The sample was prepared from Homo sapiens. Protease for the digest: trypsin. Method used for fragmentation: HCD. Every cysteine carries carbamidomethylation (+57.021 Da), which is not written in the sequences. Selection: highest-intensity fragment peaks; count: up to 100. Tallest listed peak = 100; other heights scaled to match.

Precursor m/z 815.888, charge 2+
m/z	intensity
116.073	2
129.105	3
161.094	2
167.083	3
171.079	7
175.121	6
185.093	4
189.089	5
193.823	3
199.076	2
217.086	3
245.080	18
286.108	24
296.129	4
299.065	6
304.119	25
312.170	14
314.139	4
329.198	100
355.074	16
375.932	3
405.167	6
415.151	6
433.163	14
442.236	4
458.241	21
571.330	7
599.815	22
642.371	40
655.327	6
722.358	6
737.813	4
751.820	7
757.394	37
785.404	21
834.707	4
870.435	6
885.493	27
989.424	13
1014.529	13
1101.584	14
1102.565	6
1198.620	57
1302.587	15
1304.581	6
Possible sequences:
* STDEPSEKDALQ[+0.9840]PGR - near certain, 99%
Mods: deamidation on Q12; Molecular formula: C66H107N19O29; Calculated monoisotopic mass: 1629.7482 Da; Intensity explained: 83%; Cleavages seen: 11 of 14; Organism: Homo sapiens; Order taken from the database: S1-T2, P5-S6, P13-G14
Fragment assignments: 161.094 a2+; 167.083 internal-PS-H2O; 171.079 b2-H2O+; 175.121 y1+; 185.093 internal-PS; 189.089 b2+; 199.076 internal-TD-H2O; 217.086 internal-TD; 245.080 internal-DE; 286.108 b3-H2O+; 296.129 internal-EPS-H2O; 304.119 b3+; 312.170 y3-NH3+; 314.139 internal-EPS; 329.198 y3+; 405.167 a4+; 415.151 b4-H2O+; 433.163 b4+; 442.236 internal-PSEK; 458.241 y4+; 571.330 y5+; 599.815 y11++; 642.371 y6+; 655.327 y12-H2O++; 757.394 y7+; 885.493 y8+; 989.424 b9+; 1014.529 y9+; 1198.620 y11+; 1302.587 b12+